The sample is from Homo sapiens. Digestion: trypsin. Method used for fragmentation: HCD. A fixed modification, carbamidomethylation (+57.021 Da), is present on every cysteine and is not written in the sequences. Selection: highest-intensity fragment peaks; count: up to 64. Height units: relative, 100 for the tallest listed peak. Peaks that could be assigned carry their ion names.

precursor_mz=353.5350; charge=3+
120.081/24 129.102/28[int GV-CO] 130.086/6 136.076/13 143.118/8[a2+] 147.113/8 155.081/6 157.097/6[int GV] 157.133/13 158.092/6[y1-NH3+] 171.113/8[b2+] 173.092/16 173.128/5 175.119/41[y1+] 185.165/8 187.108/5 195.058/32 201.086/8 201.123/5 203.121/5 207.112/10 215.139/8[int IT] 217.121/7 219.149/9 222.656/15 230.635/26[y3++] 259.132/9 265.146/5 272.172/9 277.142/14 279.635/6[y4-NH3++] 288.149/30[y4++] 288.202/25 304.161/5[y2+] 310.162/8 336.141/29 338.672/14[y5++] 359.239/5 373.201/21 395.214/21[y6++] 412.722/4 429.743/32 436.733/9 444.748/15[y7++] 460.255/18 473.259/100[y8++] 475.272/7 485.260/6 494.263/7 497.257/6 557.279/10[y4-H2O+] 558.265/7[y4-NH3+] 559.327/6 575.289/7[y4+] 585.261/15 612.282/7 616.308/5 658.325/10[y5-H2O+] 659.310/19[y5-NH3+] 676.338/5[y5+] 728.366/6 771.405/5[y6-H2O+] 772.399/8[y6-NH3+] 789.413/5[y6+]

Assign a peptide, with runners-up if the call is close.
IGVITN[+0.9840]RER
Certainty: confident

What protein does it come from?
Small ribosomal subunit protein eS4, X isoform (RPS4X, P62701), residues 192 to 200.

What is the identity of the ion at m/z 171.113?
m/z 171.113 represents b2+, namely the first 2 residues (IG), charge 1+.